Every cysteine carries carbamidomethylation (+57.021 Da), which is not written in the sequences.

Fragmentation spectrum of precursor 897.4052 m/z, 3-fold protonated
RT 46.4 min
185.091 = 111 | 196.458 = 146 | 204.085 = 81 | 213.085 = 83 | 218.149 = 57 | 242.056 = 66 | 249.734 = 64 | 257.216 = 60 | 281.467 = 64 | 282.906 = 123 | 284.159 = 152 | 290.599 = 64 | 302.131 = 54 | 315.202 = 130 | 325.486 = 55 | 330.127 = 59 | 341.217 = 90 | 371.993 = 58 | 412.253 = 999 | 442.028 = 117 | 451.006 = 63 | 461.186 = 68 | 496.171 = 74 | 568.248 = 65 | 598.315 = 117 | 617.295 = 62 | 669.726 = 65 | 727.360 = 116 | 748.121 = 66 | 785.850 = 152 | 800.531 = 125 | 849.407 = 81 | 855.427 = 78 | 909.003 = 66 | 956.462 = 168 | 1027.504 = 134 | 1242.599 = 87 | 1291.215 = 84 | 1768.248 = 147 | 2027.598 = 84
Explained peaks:
- y4, 412.253
- y9, 956.462
- y10, 1027.504
- y3, 315.202
- y6, 598.315
- y7, 727.360
- b2-H2O, 185.091
- y12, 1242.599
- y8, 855.427
- b4, 461.186
- int(EEA), 330.127
- y2, 218.149
Proposed sequence: TTEEAEAEAAGGETTNTATQEGEPPAK
P(correct): 90%
Mods: none | Molecular formula: C108H172N30O50 | Theoretical neutral mass: 2689.1839 Da | Error: +3.7 ppm | Explained intensity: 47% | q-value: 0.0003 | Neutral mass: 2689.194 Da | Order not shown by the fragments: T1-E4, A5-T15, N16-T17, G22-E23, A26-K27

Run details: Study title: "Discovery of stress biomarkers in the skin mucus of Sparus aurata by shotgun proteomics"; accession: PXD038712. Organism(s): Sparus aurata. The proteins underwent trypsin digestion. Instrument for these spectra: Q Exactive.